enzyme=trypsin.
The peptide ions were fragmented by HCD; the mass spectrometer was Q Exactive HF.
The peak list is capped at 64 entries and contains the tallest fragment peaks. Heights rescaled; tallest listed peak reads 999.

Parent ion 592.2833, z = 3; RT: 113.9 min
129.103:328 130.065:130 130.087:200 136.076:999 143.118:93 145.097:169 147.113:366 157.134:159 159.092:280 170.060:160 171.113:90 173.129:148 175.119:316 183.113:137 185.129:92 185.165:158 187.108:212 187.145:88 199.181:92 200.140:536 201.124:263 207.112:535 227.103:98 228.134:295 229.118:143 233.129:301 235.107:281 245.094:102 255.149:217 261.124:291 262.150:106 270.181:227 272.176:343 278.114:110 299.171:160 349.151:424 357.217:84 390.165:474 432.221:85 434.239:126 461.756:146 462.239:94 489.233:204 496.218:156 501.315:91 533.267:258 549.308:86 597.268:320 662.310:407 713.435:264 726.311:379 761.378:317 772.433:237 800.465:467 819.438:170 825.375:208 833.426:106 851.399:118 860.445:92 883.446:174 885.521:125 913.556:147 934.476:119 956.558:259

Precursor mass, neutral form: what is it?
Multiplying (m/z − 1.00728) by 3 gives a neutral mass of 1773.828 Da.

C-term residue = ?
R = arginine.

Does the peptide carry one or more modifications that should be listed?
Yes, it has oxidation on M13.

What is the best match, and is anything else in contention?
AYNIPYEVVETSM[+15.9949]SR [very strong]

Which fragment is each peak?
- 136.076: imm(Y)
- 175.119: y1
- 207.112: a2
- 235.107: b2
- 262.150: y2
- 349.151: b3
- 390.165: internal PYE
- 432.221: y4-CH4SO
- 434.239: a4
- 462.239: b4
- 489.233: internal PYEV
- 496.218: y4
- 533.267: y5-CH4SO
- 597.268: y5
- 662.310: y6-CH4SO
- 726.311: y6
- 761.378: y7-CH4SO
- 825.375: y7
- 851.399: b7
- 860.445: y8-CH4SO

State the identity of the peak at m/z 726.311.
m/z 726.311 is assigned as y6, that is, the last 6 residues (ETSMSR), charge 1+.